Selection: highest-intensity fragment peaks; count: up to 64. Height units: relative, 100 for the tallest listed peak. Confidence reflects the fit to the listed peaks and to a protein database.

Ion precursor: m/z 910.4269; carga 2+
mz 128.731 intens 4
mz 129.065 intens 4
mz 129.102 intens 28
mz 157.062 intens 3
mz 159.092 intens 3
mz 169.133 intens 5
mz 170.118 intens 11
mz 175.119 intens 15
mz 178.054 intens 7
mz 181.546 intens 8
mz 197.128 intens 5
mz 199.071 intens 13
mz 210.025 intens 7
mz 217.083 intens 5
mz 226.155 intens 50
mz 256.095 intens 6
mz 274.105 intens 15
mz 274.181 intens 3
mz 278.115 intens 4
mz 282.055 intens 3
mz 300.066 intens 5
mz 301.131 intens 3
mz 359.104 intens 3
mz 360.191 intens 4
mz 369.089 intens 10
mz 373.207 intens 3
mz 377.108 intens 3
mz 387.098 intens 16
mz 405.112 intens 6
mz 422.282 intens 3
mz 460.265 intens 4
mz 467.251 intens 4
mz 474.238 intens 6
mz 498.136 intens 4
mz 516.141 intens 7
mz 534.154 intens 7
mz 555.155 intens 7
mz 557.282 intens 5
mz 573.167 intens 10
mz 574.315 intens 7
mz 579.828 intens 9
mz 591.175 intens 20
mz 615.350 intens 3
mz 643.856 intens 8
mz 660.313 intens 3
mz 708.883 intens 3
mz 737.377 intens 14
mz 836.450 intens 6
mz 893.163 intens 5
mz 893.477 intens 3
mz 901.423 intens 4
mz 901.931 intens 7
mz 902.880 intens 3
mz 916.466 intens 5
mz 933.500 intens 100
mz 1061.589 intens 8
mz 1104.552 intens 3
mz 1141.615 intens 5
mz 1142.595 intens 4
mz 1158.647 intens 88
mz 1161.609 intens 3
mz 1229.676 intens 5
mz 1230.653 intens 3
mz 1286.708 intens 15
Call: C(pyrocam)SSSEGAPKPVYNWVR (70%)
Measured neutral mass: 1818.839 Da
Peak annotations: 129.065 = GA internal, 159.092 = imm W, 169.133 = PV-CO internal, 175.119 = y1, 197.128 = PV internal, 199.071 = SE-H2O internal, 217.083 = SE internal, 226.155 = PK internal, 256.095 = SEG-H2O internal, 274.105 = SEG internal, 278.115 = YN internal, 300.066 = b3-H2O, 301.131 = NW internal, 360.191 = PVY internal, 387.098 = b4-H2O, 405.112 = b4, 422.282 = PKPV internal, 460.265 = y3, 474.238 = PVYN internal, 516.141 = b5-H2O, 534.154 = b5, 557.282 = y4-NH3, 573.167 = b6-H2O, 574.315 = y4, 579.828 = y9++, 591.175 = b6, 615.350 = y10++, 643.856 = y11++, 737.377 = y5, 836.450 = y6, 901.423 = precursor-H2O++, 901.931 = precursor-NH3++, 916.466 = y7-NH3, 933.500 = y7, 1061.589 = y8, 1141.615 = y9-NH3, 1158.647 = y9, 1229.676 = y10, 1286.708 = y11

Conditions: Sample organism: Homo sapiens. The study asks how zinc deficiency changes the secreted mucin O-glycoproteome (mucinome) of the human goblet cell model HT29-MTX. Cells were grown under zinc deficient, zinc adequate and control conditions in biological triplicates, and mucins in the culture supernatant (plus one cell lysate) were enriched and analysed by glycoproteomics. Enzyme: trypsin. Acquisition: HCD on Orbitrap Eclipse.